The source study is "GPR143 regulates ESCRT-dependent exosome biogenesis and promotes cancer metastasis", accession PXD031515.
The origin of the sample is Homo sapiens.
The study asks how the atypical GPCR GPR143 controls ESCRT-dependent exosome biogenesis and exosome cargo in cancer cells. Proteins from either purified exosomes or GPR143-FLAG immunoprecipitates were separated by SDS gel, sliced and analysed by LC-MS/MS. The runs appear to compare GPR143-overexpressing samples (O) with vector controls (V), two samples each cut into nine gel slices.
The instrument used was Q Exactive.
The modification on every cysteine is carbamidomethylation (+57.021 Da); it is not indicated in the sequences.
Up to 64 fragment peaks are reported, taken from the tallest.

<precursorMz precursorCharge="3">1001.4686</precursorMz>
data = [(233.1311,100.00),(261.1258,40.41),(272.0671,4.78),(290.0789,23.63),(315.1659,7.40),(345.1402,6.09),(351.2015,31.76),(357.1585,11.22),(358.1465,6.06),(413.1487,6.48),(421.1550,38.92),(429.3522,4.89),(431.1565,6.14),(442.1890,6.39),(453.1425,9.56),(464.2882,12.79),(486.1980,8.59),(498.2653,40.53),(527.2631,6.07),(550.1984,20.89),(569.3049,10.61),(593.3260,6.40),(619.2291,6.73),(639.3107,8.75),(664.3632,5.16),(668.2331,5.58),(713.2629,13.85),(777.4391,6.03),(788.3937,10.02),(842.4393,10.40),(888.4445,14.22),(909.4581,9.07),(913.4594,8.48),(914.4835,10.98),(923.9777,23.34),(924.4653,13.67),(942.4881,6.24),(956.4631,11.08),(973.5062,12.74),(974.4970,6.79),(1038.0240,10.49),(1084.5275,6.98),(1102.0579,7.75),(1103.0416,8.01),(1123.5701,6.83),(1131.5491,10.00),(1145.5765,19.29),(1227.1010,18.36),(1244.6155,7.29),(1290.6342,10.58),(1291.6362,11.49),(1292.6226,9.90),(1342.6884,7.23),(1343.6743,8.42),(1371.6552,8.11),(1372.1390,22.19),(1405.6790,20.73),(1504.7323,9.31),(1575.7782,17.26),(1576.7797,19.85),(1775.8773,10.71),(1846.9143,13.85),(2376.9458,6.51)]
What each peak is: 233.1311 -> a2, 261.1258 -> b2, 272.0671 -> internal CE-H2O, 290.0789 -> internal CE, 345.1402 -> internal SQE, 351.2015 -> y3, 357.1585 -> b3-CH4SO, 421.1550 -> b3, 453.1425 -> internal CEY, 464.2882 -> y4, 486.1980 -> b4-CH4SO, 550.1984 -> b4, 593.3260 -> y5, 664.3632 -> y6, 713.2629 -> b5, 777.4391 -> y7, 788.3937 -> y14^2+, 888.4445 -> y16^2+, 914.4835 -> y8, 923.9777 -> y17^2+, 924.4653 -> y17^2+ 13C, 973.5062 -> y18^2+, 1038.0240 -> y19^2+, 1102.0579 -> y20^2+, 1145.5765 -> y21^2+, 1227.1010 -> y22^2+, 1290.6342 -> y11, 1291.6362 -> y23^2+, 1371.6552 -> y24^2+, 1372.1390 -> y24^2+ 13C, 1405.6790 -> y12, 1504.7323 -> y13, 1575.7782 -> y14, 1576.7797 -> y14 13C, 1775.8773 -> y16, 1846.9143 -> y17
Peptide: M[+15.9949]ICEYSQEVASIAVDM[+15.9949]TQHLAEIFGK, probability 99%
Calculated mass: 3001.3871 Da; Mass error: -1.1 ppm; Backbone bonds with an ion: 19 of 25; Protein match: Importin-8 (IPO8, O15397); Protein's organism: Homo sapiens; Order not shown by the fragments: M1-I2, S11-I12, M16-Q18, F24-K26